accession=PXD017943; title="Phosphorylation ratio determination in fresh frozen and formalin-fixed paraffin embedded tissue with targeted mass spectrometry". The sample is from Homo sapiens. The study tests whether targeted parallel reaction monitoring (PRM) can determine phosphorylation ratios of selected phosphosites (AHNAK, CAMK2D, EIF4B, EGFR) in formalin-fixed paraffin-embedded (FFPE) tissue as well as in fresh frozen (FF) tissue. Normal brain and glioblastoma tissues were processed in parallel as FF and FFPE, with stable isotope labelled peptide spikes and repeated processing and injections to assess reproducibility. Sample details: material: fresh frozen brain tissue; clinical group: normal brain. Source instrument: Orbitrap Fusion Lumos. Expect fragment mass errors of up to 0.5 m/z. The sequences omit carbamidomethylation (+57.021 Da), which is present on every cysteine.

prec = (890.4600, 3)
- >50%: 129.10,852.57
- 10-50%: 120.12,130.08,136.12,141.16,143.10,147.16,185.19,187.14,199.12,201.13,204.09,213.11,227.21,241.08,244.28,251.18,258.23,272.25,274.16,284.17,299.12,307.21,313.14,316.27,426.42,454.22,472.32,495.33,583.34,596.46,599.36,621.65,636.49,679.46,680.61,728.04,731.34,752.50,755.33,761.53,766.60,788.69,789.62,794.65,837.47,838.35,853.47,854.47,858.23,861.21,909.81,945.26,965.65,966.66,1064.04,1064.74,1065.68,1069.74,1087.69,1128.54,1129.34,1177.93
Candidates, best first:
1) S(ph)TKPSLSPSKPQSSLVIPTSLFCK [0.40]
2) STKPSLS(ph)PSKPQSSLVIPTSLFCK [0.35]
3) ST(ph)KPSLSPSKPQSSLVIPTSLFCK [0.10]
4) other [0.15]
Localization is not certain.
Protein match: Guanylate cyclase soluble subunit alpha-1 (GUCY1A1, Q02108)
Measured neutral mass: 2668.358 Da
Ions assigned (top candidate):
mz,ion
120.12,F immonium
129.10,y1-H2O
147.16,y1
241.08,a2
251.18,b2-H2O
299.12,b6-H3PO4²⁺ or b3-H3PO4
307.21,y2
454.22,y3
636.49,y5-H2O
755.33,y6
794.65,b15-H2O²⁺
852.57,y7
853.47,y7 isotope
858.23,precursor-H3PO4³⁺
909.81,b17²⁺
945.26,y17²⁺
965.65,y8 or b9
1064.74,y9
1065.68,y9 isotope
1177.93,y10